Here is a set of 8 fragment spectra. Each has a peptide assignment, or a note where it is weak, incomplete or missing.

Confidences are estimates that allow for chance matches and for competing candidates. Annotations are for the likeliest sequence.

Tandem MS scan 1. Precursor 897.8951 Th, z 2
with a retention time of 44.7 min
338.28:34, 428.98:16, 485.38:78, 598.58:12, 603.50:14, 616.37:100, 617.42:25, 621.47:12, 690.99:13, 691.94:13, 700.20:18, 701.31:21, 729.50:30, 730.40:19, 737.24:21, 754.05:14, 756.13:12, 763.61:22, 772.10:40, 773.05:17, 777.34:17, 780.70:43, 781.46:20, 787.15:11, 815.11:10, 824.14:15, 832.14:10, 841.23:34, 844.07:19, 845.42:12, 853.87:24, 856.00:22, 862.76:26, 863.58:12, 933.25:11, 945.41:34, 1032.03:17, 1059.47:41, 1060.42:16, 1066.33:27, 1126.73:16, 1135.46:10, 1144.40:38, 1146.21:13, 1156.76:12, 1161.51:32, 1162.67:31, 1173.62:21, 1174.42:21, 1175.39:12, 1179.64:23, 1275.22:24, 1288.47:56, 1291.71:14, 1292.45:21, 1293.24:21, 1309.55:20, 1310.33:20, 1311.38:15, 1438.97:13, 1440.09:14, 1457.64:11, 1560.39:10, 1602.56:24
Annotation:
338.28 y2 +YR
485.38 y3 +F
616.37 y4 +M
729.50 y5 +I
945.41 y7 +TD
1059.47 y8 +N
1174.42 y9 +N(+0.98)
1288.47 y10 +N
780.70 y13++ +GSQ
621.47 b6
1066.33 b10
1179.64 b11 +I
1457.64 b13 +MF
772.10 y13-H2O++
933.25 b9-H2O
1161.51 b11-H2O
1292.45 b12-H2O
1602.56 b14-H2O
617.42 y4 M+1
730.40 y5 M+1
1060.42 y8 M+1
1175.39 y9 M+1
Putative IDs:
#1 SFGSQNN(+0.98)NTDIMFYR [0.65]
#2 SFGSQNNN(+0.98)TDIMFYR [0.25]
#3 SFGSQN(+0.98)NNTDIMFYR [0.10]
The site of the modification is ambiguous.

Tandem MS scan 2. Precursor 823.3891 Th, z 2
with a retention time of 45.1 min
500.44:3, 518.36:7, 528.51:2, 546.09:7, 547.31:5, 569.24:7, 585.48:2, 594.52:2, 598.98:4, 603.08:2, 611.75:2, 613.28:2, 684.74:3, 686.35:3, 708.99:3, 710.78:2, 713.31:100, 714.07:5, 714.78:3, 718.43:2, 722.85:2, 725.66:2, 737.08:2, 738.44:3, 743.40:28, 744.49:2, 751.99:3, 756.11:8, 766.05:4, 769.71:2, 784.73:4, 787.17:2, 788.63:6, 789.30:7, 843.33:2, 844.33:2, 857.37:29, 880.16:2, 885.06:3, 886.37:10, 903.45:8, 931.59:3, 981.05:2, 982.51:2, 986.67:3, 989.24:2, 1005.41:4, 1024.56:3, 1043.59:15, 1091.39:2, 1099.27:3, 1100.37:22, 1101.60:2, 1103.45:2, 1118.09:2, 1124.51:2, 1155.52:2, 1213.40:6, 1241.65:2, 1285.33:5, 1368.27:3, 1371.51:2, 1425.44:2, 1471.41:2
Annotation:
743.40 y6
857.37 y7 +N
1043.59 y8 +W
1100.37 y9 +G
713.31 y12++ +PDI
546.09 b5
603.08 b6 +G
789.30 b7 +W
903.45 b8 +N
886.37 b8-NH3
982.51 b9-H2O
518.36 a5
744.49 y6 M+1
Putative IDs:
#1 GYPDIGWNPVE(+57.02)GER [0.55]
#2 GYPDIGWNPVEGE(+57.02)R [0.20]
The site of the modification is ambiguous.

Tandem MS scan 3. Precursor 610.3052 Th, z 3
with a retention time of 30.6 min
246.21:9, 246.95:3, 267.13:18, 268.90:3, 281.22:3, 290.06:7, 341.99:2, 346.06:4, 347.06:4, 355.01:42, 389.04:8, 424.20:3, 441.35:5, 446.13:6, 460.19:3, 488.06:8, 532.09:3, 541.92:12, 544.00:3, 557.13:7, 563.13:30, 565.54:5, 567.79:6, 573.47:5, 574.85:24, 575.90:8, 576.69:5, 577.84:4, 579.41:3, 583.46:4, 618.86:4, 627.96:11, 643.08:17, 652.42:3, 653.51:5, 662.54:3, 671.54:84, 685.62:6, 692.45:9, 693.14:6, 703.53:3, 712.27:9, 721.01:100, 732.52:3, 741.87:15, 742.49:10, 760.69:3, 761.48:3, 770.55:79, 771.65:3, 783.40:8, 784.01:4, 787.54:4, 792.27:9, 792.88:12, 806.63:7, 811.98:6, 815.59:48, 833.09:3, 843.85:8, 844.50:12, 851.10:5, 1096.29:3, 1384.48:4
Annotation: no ion series assigned
Putative IDs: no peptide assigned

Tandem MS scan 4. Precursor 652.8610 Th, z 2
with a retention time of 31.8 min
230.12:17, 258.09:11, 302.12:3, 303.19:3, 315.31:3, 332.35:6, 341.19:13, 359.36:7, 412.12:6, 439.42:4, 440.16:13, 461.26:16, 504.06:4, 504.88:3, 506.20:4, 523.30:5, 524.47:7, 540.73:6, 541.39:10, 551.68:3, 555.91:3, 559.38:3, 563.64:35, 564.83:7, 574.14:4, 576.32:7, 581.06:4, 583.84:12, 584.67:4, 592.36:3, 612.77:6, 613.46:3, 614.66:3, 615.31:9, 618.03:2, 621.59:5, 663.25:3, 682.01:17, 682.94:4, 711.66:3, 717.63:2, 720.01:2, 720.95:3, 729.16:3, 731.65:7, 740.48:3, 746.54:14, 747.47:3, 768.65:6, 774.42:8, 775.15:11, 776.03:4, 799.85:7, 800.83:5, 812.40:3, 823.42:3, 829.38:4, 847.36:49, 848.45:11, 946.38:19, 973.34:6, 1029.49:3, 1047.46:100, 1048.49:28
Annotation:
332.35 y3 +KGK
461.26 y4 +E
576.32 y5 +D
746.54 y7 +LG
847.36 y8 +T
946.38 y9 +V
1047.46 y10 +T
258.09 b2 +(+57.02)-TV
359.36 b3 +T
973.34 b9
615.31 y6-H2O
829.38 y8-H2O
1029.49 y10-H2O
341.19 b3-H2O
440.16 b4-H2O
541.39 b5-H2O
230.12 a2
747.47 y7 M+1
848.45 y8 M+1
1048.49 y10 M+1
Putative IDs:
#1 (+57.02)-TVTVTLGDEKGK [0.80]

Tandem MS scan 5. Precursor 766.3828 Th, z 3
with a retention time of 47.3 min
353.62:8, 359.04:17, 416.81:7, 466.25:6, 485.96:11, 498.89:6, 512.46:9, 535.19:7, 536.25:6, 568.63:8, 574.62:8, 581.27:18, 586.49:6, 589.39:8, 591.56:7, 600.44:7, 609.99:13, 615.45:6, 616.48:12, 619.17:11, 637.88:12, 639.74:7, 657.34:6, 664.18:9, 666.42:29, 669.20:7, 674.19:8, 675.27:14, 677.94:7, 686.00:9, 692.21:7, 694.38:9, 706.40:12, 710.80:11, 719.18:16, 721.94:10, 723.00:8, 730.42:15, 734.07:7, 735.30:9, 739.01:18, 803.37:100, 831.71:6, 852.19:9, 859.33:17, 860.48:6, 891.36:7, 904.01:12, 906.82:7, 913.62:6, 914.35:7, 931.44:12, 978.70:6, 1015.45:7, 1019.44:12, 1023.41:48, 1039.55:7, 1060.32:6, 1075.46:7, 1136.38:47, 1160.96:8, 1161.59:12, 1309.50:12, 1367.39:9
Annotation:
619.17 y5
706.40 y6 +S
353.62 y6++
803.37 y7 +P
931.44 y8 +Q
466.25 y8++
1060.32 y9 +E
1161.59 y10 +T
581.27 y10++
637.88 y11++ +I
1023.41 b8
512.46 b8++
1136.38 b9 +I
1019.44 b17++
914.35 y8-NH3
730.42 b6-NH3
739.01 b12-H2O++
Putative IDs:
#1 (+57.02)-KLEFDGLYITEQPSEDDIK [0.40]
#2 KLE(+57.02)FDGLYITEQPSEDDIK [0.10]
#3 KLEFD(+57.02)GLYITEQPSEDDIK [0.10]
#4 K(+57.02)LEFDGLYITEQPSEDDIK [0.05]
The site of the modification is ambiguous.

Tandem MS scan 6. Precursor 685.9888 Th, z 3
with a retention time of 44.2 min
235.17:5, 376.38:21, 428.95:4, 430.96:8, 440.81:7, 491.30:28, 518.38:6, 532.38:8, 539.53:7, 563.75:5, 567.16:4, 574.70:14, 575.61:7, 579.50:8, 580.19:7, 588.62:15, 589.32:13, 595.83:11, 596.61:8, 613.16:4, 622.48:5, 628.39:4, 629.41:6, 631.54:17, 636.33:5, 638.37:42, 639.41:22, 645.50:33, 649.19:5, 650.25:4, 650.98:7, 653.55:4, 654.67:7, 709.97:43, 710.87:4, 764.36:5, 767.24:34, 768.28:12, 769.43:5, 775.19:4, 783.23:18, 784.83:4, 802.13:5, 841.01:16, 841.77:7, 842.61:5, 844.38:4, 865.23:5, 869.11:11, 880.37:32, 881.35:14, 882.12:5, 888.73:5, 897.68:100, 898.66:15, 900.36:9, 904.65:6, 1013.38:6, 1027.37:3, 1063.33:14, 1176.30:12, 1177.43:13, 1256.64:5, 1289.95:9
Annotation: no ion series assigned
Putative IDs: unidentified

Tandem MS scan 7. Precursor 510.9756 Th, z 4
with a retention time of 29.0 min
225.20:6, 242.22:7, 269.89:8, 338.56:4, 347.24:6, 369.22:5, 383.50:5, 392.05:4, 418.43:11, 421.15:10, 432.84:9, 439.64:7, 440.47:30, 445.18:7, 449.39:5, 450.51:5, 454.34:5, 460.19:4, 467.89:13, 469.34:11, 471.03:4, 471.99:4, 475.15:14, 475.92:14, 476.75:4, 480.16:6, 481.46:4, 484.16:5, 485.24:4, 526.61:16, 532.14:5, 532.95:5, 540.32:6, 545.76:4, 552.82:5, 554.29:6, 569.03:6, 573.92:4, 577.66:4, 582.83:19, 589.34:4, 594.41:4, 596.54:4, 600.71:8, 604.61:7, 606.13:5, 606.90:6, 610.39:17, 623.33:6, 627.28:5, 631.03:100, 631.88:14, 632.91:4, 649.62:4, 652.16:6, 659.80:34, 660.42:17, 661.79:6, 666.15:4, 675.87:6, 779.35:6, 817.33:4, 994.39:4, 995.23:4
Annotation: no ion series assigned
Putative IDs: unidentified

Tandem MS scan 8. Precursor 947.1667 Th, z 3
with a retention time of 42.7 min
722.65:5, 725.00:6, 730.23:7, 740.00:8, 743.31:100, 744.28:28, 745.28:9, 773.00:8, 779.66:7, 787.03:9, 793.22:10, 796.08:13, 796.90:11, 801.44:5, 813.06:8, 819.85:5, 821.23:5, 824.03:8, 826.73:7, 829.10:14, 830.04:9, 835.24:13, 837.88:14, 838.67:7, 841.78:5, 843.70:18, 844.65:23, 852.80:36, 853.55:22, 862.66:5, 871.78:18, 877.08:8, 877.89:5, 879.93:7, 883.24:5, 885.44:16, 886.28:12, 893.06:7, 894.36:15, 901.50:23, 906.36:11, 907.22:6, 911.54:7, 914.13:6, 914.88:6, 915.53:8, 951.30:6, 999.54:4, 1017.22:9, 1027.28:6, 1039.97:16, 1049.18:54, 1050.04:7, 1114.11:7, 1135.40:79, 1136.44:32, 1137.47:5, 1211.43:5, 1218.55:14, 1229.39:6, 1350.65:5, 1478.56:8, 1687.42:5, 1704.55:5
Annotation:
743.31 y6
1135.40 y10
1350.65 y12 +TN
871.78 y24+++
796.08 b15++
852.80 b16++ +N
901.50 b17++ +P
1049.18 b20++ +VPV
1218.55 b23++ +PE(+14.02)V
787.03 b15-H2O++
1039.97 b20-H2O++
744.28 y6 M+1
1136.44 y10 M+1
Putative IDs:
#1 LIPHNPNAGLSDLM(+15.99)TNPVPVPE(+14.02)VQEK [0.30]
#2 LIPHNPNAGLSDLM(+15.99)TNPVPVPEVQE(+14.02)K [0.10]
The site of the modification is ambiguous.

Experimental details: Sample source (organism): Mus musculus. The sample: material: heart ventricle lysate. The proteins were cleaved with trypsin. Which instrument and fragmentation? LTQ Orbitrap Discovery and CID. Expect fragment mass errors of up to 0.5 m/z.